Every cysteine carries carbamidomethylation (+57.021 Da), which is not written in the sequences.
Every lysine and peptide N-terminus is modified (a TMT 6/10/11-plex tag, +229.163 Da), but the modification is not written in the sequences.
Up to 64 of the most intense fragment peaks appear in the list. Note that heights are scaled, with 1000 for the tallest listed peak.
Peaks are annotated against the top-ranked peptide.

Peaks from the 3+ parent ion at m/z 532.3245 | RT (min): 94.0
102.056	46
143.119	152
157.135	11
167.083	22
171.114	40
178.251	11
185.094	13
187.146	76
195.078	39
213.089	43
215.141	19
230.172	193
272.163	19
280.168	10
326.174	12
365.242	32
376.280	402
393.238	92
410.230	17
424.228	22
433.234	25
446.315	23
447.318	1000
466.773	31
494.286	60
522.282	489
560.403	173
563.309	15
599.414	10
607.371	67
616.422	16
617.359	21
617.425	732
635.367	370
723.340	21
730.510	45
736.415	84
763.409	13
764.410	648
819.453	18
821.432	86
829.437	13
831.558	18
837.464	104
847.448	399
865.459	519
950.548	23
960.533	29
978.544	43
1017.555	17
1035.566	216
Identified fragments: 447.318: y2, 617.425: y4, 764.410: b4, 865.459: b5, 522.282: b2, 376.280: y1, 847.448: b5-H2O, 635.367: b3, 1035.566: b7, 230.172: cleaved tag, 560.403: y3, 143.119: int IG-CO, 837.464: a5, 393.238: b1, 736.415: a4, 187.146: int TI-CO, 607.371: a3, 494.286: a2, 102.056: imm E, 730.510: y5, 978.544: b6, 171.114: int IG, 365.242: a1, 960.533: b6-H2O, 950.548: a6, 617.359: b3-H2O, 215.141: int TI, 272.163: int TIG, 831.558: y6, 1017.555: b7-H2O, 599.414: y4-H2O
Top candidate: YEIETIGIAK - 99%
Modifications: only the fixed ones; Monoisotopic mass: 1593.9384 Da; Precursor error: +8.3 ppm; Share of listed intensity explained: 93%; Source protein: D-alanine--D-alanine ligase (ddl, B8FWD5); Organism: Desulfitobacterium hafniense

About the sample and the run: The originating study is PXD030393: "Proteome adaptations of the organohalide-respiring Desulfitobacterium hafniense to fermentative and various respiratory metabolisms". The sample analysed here came from Desulfitobacterium hafniense DCB-2. Conditions of this sample: strain: DCB-2; material: cells; extract: OFF-Gel peptide fraction; fraction: 02. The protein sample was treated with trypsin for digestion. For these measurements the instrument was Orbitrap Fusion Lumos and fragmentation was done by HCD.